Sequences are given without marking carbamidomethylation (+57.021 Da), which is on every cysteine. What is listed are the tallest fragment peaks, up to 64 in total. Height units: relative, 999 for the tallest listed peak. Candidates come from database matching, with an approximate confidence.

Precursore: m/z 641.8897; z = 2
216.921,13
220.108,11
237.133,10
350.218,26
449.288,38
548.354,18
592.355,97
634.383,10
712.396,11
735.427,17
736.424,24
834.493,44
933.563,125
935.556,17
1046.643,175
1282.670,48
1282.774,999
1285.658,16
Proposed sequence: VHIVVTSK[+86.0368]SVK - probable, 85%; else something else - outside chance, 15%
Modified residues: hydroxyisobutyrylation on K8
Chemical formula: C58H103N15O17
Monoisotopic mass: 1281.7656 Da
Intensity explained: 93%
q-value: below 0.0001
Protein match: Collagen alpha-1(XII) chain (Col12a1, Q60847)
Protein's organism: Mus musculus
Neutral mass: 1281.765 Da
Order not shown by the fragments: K8-K11
Labelled peaks:
- y5, 634.38
- y6, 735.43
- y7, 834.49
- y8, 933.56
- y9, 1046.64
- y10++, 592.36
- b2, 237.13
- b3, 350.22
- b4, 449.29
- b5, 548.35
- b7, 736.42
- prec, 1282.77

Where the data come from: The material is from Mus musculus. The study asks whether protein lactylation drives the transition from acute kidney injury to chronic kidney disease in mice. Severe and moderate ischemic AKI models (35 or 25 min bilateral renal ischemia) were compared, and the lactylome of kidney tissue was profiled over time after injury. Sample conditions: material: kidney. Cleavage enzyme: trypsin. Measured on timsTOF Pro. Charge deconvolution was applied to those fragments whose charge was readable.